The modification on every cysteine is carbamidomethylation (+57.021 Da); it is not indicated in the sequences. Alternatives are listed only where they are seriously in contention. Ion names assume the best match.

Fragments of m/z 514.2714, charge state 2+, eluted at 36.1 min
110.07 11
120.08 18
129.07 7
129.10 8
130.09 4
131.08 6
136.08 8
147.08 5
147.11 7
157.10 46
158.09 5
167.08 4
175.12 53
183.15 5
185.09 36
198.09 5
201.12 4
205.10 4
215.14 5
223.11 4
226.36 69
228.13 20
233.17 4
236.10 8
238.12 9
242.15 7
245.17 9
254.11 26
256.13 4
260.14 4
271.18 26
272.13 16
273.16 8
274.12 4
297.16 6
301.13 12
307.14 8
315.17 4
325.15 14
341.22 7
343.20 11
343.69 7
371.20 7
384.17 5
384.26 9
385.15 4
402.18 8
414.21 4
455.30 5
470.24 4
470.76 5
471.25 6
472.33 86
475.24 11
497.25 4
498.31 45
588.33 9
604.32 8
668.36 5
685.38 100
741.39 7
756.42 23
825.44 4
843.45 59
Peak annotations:
  175.12 y1 +R
  475.24 y3 +NW
  588.33 y4 +I
  685.38 y5 +P
  756.42 y6 +A
  843.45 y7 +S
  470.76 y8^2 +P
  185.09 b2 +SP
  272.13 b3 +S
  158.09 y1-17
  668.36 y5-17
  825.44 y7-18
  167.08 b2-18
  254.11 b3-18
  325.15 b4-18
  157.10 a2
  228.13 IN internal
  238.12 PSA-18 internal
  256.13 PSA internal
  301.13 NW internal
  414.21 INW internal
  471.25 y8^2 iso1
Possible peptides:
1) SPSAPINWR 0.99
Formula: C46H70N14O13 | Theoretical neutral mass: 1026.5247 Da | Error: +3.5 ppm | Explained intensity: 50% | Backbone bonds with an ion: 7 of 8 | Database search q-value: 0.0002

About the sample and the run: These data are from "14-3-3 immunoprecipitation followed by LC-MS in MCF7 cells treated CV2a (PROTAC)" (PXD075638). Derived from Homo sapiens. Sample conditions: strain: MCF7; material: cells; extract: pan-14-3-3 immunoprecipitation. Proteins were subjected to digestion with trypsin. Spectra were acquired by HCD fragmentation; the instrument was Orbitrap Exploris 480.